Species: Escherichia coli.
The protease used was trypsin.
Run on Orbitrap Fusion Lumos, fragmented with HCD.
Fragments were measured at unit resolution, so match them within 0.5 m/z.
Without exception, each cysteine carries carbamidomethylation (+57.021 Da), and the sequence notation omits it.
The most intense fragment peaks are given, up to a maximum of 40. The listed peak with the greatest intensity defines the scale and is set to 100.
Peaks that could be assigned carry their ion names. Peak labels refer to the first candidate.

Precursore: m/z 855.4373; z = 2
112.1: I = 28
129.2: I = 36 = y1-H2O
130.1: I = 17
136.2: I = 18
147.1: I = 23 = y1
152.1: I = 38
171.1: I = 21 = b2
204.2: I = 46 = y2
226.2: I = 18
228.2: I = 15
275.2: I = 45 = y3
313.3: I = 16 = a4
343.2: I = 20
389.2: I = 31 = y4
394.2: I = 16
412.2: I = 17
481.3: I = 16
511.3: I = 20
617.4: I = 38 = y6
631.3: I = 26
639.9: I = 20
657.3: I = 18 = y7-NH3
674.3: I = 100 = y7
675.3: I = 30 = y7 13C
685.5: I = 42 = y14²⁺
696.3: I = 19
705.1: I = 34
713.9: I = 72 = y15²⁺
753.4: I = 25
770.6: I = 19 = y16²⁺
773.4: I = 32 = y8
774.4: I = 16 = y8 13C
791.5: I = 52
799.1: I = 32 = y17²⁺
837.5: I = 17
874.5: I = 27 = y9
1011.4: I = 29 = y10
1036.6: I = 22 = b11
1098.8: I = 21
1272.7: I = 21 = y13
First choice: IGIGPSSSHTVGPMNAGK [99%]
Modifications: none | Chemical formula: C72H120N22O24S | Intensity explained: 62% | Cleavages seen: 14 of 17 | Neutral mass: 1708.860 Da | Order taken from the database: P13-M14